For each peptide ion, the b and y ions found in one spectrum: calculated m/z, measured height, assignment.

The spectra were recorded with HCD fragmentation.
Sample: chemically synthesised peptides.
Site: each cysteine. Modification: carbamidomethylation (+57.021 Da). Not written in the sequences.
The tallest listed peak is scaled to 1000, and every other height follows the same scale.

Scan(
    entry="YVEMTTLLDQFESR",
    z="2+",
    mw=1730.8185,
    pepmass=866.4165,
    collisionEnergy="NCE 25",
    data=[
    (175.1190,40,"y1"),
    (262.1510,150,"y2"),
    (263.1390,450,"b2"),
    (391.1936,100,"y3"),
    (392.1816,550,"b3"),
    (523.2221,120,"b4"),
    (538.2620,140,"y4"),
    (605.3091,30,"y10++"),
    (624.2698,100,"b5"),
    (666.3206,210,"y5"),
    (670.8294,30,"y11++"),
    (725.3174,70,"b6"),
    (735.3506,90,"y12++"),
    (781.3475,770,"y6"),
    (838.4015,110,"b7"),
    (894.4316,1000,"y7"),
    (951.4856,60,"b8"),
    (1007.5156,520,"y8"),
    (1066.5126,20,"b9"),
    (1108.5634,680,"y9"),
    (1194.5710,30,"b10"),
    (1209.6110,680,"y10"),
    (1340.6515,340,"y11"),
    (1341.6395,110,"b11"),
    (1469.6941,490,"y12"),
    (1470.6821,140,"b12")
]
)

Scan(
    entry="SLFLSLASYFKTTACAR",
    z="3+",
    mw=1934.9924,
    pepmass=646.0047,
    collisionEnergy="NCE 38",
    data=[
    (175.1190,220,"y1"),
    (201.1234,1000,"b2"),
    (246.1561,40,"y2"),
    (348.1918,320,"b3"),
    (404.2107,50,"y7++"),
    (406.1867,70,"y3"),
    (477.2238,150,"y4"),
    (477.7449,50,"y8++"),
    (559.2766,30,"y9++"),
    (578.2715,230,"y5"),
    (602.7926,110,"y10++"),
    (638.3112,150,"y11++"),
    (679.3192,770,"y6"),
    (694.8532,70,"y12++"),
    (738.3692,160,"y13++"),
    (794.9113,70,"y14++"),
    (807.4141,590,"y7"),
    (868.4454,50,"y15++"),
    (954.4825,480,"y8"),
    (1117.5459,280,"y9"),
    (1204.5779,360,"y10"),
    (1275.6150,300,"y11"),
    (1388.6991,40,"y12"),
    (1475.7311,70,"y13")
]
)

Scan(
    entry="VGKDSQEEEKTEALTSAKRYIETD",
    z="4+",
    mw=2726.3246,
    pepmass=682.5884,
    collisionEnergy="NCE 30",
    data=[
    (134.0448,700,"y1"),
    (157.0972,200,"b2"),
    (235.0925,800,"y2"),
    (400.2191,200,"b4"),
    (498.2614,100,"y8++"),
    (541.7775,100,"y9++"),
    (592.3013,200,"y10++"),
    (615.3097,100,"b6"),
    (618.9863,200,"y16+++"),
    (662.0005,100,"y17+++"),
    (680.8150,200,"b12++"),
    (684.3619,300,"y12++"),
    (716.3336,400,"b13++"),
    (744.3522,200,"b7"),
    (748.8832,200,"y13++"),
    (772.8755,200,"b14++"),
    (776.7115,300,"y20+++"),
    (788.7396,100,"b21+++"),
    (796.3835,200,"y6"),
    (799.4070,700,"y14++"),
    (815.0539,1000,"y21+++"),
    (823.3994,200,"b15++"),
    (831.7538,300,"b22+++"),
    (857.7522,200,"y22+++"),
    (863.4545,200,"y15++"),
    (865.4363,200,"b23+++"),
    (873.3948,200,"b8"),
    (876.7593,1000,"y23+++"),
    (924.4785,700,"y7"),
    (927.9758,100,"y16++"),
    (995.5156,100,"y8"),
    (1002.4374,100,"b9"),
    (1082.5476,200,"y9"),
    (1183.5953,200,"y10")
]
)

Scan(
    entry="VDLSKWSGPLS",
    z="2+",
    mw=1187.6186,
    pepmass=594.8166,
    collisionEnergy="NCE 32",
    data=[
    (106.0499,190,"y1"),
    (215.1026,770,"b2"),
    (219.1339,180,"y2"),
    (316.1867,150,"y3"),
    (328.1867,170,"b3"),
    (373.2082,100,"y4"),
    (415.2187,110,"b4"),
    (460.2402,90,"y5"),
    (485.7533,140,"b9++"),
    (646.3195,120,"y6"),
    (729.3930,80,"b6"),
    (861.4465,650,"y8"),
    (873.4465,1000,"b8"),
    (974.5306,460,"y9"),
    (1089.5575,380,"y10")
]
)

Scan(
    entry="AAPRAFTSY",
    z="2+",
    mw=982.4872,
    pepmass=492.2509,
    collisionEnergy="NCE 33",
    data=[
    (143.0815,260,"b2"),
    (182.0812,1000,"y1"),
    (269.1132,430,"y2"),
    (307.6741,20,"b6++"),
    (370.1609,10,"y3"),
    (396.2354,60,"b4"),
    (421.2138,40,"y7++"),
    (467.2725,60,"b5"),
    (614.3409,190,"b6"),
    (715.3886,310,"b7"),
    (744.3675,40,"y6"),
    (802.4206,370,"b8"),
    (841.4203,890,"y7"),
    (912.4574,20,"y8")
]
)

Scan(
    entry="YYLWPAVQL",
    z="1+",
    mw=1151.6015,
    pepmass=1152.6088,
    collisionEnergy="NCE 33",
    data=[
    (260.1605,230,"y2"),
    (327.1339,1000,"b2"),
    (359.2289,140,"y3"),
    (430.2660,20,"y4"),
    (440.2180,300,"b3"),
    (527.3188,540,"y5"),
    (626.2973,140,"b4"),
    (713.3981,120,"y6"),
    (723.3501,40,"b5"),
    (794.3872,20,"b6")
]
)

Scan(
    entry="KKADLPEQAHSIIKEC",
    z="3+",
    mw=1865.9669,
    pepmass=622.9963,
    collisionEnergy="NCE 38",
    data=[
    (129.1022,1000,"b2++"),
    (179.0485,620,"y1"),
    (257.1972,60,"b2"),
    (308.0911,70,"y2"),
    (328.2343,20,"b3"),
    (391.7240,10,"b7++"),
    (436.1860,240,"y3"),
    (443.2613,40,"b4"),
    (443.7262,50,"y7++"),
    (543.2740,10,"y9++"),
    (549.2701,100,"y4"),
    (556.3453,60,"b5"),
    (559.8013,20,"b10++"),
    (603.3173,50,"b11++"),
    (656.3217,80,"y11++"),
    (662.3542,30,"y5"),
    (712.8638,10,"y12++"),
    (749.3862,80,"y6"),
    (782.4407,20,"b7"),
    (886.4451,50,"y7"),
    (910.4993,10,"b8"),
    (957.4822,40,"y8"),
    (981.5364,40,"b9"),
    (1085.5408,10,"y9"),
    (1214.5834,10,"y10"),
    (1311.6361,50,"y11")
]
)

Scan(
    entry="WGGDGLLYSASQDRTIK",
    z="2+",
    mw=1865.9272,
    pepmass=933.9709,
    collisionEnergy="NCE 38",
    data=[
    (147.1128,100,"y1"),
    (244.1080,140,"b2"),
    (260.1969,40,"y2"),
    (301.1295,110,"b3"),
    (361.2445,40,"y3"),
    (416.1565,170,"b4"),
    (473.1779,70,"b5"),
    (503.2698,30,"y9++"),
    (517.3456,520,"y4"),
    (584.8015,40,"y10++"),
    (586.2620,190,"b6"),
    (632.3726,90,"y5"),
    (641.3435,40,"y11++"),
    (699.3461,60,"b7"),
    (726.3963,40,"y13++"),
    (760.4312,80,"y6"),
    (812.4205,30,"y15++"),
    (847.4632,300,"y7"),
    (918.5003,310,"y8"),
    (1005.5323,910,"y9"),
    (1168.5957,1000,"y10"),
    (1281.6797,590,"y11"),
    (1394.7638,70,"y12"),
    (1451.7853,100,"y13"),
    (1680.8551,30,"y16")
]
)